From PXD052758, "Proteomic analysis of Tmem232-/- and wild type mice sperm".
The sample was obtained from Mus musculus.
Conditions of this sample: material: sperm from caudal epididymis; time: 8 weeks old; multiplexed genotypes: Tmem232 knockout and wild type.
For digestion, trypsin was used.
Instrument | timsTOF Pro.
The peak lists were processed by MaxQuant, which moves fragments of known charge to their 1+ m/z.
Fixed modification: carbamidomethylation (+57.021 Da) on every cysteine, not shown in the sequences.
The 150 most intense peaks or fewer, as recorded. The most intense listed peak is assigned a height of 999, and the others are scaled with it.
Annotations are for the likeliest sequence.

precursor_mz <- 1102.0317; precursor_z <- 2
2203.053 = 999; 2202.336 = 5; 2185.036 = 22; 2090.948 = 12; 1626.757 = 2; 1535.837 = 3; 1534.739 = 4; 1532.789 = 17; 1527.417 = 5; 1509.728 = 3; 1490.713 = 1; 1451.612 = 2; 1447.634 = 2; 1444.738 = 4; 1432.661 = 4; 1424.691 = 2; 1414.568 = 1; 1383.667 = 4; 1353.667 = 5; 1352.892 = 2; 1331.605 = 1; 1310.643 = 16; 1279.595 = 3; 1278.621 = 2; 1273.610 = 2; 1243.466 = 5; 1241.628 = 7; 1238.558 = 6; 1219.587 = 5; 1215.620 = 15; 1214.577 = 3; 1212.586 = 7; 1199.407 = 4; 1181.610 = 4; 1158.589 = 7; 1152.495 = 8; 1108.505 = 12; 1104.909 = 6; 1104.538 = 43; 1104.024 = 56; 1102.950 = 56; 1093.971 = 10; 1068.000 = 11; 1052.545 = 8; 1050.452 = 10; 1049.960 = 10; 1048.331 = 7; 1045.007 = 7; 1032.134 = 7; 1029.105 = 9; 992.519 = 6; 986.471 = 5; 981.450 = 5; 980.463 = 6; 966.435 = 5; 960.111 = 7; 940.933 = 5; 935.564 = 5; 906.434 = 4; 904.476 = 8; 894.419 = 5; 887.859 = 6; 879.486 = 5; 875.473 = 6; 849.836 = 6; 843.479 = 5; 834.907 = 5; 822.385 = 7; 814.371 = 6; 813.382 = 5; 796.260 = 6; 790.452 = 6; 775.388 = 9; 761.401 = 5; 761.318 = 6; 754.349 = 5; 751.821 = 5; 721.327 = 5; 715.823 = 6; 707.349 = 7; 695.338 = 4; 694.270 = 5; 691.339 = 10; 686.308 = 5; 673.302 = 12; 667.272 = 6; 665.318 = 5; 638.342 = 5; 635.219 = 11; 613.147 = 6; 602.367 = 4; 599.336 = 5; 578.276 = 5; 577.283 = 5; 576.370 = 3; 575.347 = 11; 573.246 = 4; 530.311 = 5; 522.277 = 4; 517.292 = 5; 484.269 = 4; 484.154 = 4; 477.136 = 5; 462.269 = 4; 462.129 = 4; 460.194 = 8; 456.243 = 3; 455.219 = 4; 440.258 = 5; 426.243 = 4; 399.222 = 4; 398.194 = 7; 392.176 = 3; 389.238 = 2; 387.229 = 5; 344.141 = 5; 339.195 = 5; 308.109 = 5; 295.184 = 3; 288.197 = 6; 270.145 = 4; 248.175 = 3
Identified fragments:
y5: 575.347
y8: 904.476
y11: 1310.643
y12 2+: 691.339
y17 2+: 981.450
b6: 707.349
b7: 822.385
b10: 1152.495
prec: 2203.053
Ranking:
* KLFCSADAVCFDVDSTVIR - 60%
Observed mass: 2202.049 Da